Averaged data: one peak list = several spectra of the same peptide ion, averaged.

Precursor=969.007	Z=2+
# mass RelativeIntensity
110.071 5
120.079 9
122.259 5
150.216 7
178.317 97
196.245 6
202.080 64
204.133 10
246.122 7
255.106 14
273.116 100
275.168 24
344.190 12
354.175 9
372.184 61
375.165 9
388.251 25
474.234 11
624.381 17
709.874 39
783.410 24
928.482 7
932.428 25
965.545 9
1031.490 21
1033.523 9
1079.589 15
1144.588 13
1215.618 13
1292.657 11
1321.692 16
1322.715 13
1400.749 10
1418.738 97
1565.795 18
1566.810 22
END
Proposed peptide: NSAVFPGGQGGPLMHVIAGK
Match confidence: very strong, 99%
Modified residues: none | Monoisotopic mass: 1935.9989 Da | Order not shown by the fragments: N1-S2, G7-Q9, P12-M14, H15-V16, G19-K20
Peak labels: 110.071 [imm H]; 120.079 [imm F]; 202.080 [b2]; 204.133 [y2]; 255.106 [b3-H2O]; 273.116 [b3]; 275.168 [y3]; 344.190 [a4]; 354.175 [b4-H2O]; 372.184 [b4]; 388.251 [y4]; 624.381 [y6]; 709.874 [y15++]; 783.410 [y16++]; 965.545 [y9]; 1079.589 [y11]; 1321.692 [y14]; 1322.715 [y14 M+1]; 1418.738 [y15]; 1565.795 [y16]; 1566.810 [y16 M+1]

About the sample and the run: Sample source (organism): Escherichia coli. The technique used to fragment the peptides was HCD.